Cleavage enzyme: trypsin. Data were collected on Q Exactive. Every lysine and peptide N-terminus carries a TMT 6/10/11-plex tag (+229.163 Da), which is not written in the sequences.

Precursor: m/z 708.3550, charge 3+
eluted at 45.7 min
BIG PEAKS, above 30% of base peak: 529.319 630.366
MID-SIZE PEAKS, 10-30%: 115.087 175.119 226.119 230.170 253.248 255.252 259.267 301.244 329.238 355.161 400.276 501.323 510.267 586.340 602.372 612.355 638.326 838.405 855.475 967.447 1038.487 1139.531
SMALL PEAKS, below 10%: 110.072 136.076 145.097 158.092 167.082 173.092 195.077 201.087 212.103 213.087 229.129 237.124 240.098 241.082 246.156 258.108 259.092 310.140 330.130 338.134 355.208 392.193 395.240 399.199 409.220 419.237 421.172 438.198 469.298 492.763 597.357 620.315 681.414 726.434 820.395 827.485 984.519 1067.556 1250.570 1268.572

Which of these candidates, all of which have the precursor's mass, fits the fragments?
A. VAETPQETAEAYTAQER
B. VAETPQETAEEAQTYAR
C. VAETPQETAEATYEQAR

Choice B (VAETPQETAEEAQTYAR). Matched b and y ion counts: 12 for A, 16 for B and 13 for C.

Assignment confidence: 99%
Labelled peaks: 630.366: b4; 529.319: b3; 226.119: int PQ; 967.447: y8; 612.355: b4-H2O; 230.170: intact tag; 400.276: b2; 838.405: y7; 329.238: b1; 175.119: y1; 855.475: b6; 602.372: a4; 1038.487: y9; 1139.531: y10; 510.267: y4; 638.326: y5; 301.244: a1; 501.323: a3; 355.161: int PQE; 241.082: int EE-H2O; 136.076: Y immonium; 173.092: int TA; 409.220: y3; 246.156: y2; 201.087: int AE; 1268.572: y11; 984.519: b7; 158.092: y1-NH3; 820.395: y7-H2O; 229.129: y2-NH3; 258.108: int QE; 392.193: y3-NH3; 145.097: int TA-CO; 330.130: int AEE; 259.092: int EE; 240.098: int QE-H2O; 1250.570: y11-H2O; 1067.556: b8-H2O; 827.485: a6; 620.315: y5-H2O